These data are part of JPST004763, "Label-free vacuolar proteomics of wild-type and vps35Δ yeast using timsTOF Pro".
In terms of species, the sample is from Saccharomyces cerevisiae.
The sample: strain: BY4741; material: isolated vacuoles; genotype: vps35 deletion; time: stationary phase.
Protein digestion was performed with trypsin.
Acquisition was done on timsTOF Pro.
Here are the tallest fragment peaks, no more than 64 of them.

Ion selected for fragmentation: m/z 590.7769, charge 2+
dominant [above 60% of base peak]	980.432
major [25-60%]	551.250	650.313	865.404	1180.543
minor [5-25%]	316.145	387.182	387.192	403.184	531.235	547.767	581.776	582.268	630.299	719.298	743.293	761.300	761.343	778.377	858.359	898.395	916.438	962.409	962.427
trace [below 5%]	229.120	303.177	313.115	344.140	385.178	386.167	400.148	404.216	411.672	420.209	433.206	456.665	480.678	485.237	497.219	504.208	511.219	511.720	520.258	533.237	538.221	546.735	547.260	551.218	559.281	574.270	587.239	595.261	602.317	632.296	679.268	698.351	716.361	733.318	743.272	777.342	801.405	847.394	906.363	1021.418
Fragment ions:
980.432: y8
650.313: y5
1180.543: precursor
865.404: y7
551.250: y4
916.438: y8-64
630.299: b6
778.377: y6
531.235: b5
582.268: precursor-17(2+)
581.776: precursor-18(2+)
316.145: b3
387.192: y3-17
761.343: y6-17
962.427: y8-18
403.184: b4
777.342: b7
533.237: y4-18
404.216: y3
504.208: internal VM(ox)QE
385.178: b4-18
632.296: y5-18
433.206: y7(2+)
547.260: y9(2+)
847.394: y7-18
801.405: y7-64
Top candidate: SIDSQVM(ox)QEK (confident)
Formula: C47H81N13O20S
Calculated mass: 1179.5442 Da
Share of listed intensity explained: 67%
Backbone bonds with an ion: 7 of 9
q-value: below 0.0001
From protein: Serine/threonine-protein kinase ENV7 (ENV7, Q12003)
Neutral mass: 1179.539 Da
Order not fixed by the main ion series: Q8-K10